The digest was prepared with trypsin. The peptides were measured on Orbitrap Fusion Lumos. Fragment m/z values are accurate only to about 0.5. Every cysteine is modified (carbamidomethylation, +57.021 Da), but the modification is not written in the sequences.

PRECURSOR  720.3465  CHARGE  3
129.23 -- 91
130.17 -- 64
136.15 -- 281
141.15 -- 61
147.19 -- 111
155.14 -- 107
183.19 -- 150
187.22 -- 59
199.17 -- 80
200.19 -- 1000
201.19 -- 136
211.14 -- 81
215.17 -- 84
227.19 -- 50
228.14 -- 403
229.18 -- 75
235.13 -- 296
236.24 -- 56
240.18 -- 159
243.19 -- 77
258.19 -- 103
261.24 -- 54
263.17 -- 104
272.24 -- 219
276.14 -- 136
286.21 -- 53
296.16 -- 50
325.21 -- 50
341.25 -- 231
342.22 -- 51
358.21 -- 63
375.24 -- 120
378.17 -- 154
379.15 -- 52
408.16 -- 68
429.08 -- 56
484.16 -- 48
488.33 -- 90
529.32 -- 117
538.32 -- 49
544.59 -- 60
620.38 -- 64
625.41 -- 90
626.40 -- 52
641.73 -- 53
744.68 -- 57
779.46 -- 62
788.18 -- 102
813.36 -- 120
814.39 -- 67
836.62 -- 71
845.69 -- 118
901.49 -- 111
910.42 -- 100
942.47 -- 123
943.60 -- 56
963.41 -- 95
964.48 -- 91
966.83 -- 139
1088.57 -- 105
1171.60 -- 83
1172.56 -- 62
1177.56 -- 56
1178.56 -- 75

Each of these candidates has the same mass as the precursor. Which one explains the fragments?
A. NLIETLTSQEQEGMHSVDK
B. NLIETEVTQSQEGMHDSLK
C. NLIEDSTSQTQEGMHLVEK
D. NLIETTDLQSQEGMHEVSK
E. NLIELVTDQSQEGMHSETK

(C)
Matching the b and y ions to the spectrum gives 6 for A, 6 for B, 16 for C, 7 for D and 5 for E.

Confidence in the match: very strong, 99%
Fragment assignments:
200.19  a2
228.14  b2
341.25  b3
966.83  y17²⁺
276.14  y2
942.47  y8
375.24  y3
813.36  y7
845.69  y15²⁺
147.19  y1
258.19  y2-H2O
788.18  y14²⁺
625.41  y5
488.33  y4
1171.60  y10
211.14  b2-NH3
814.39  y7 iso1
358.21  y3-NH3
1172.56  y10 iso1
943.60  y8 iso1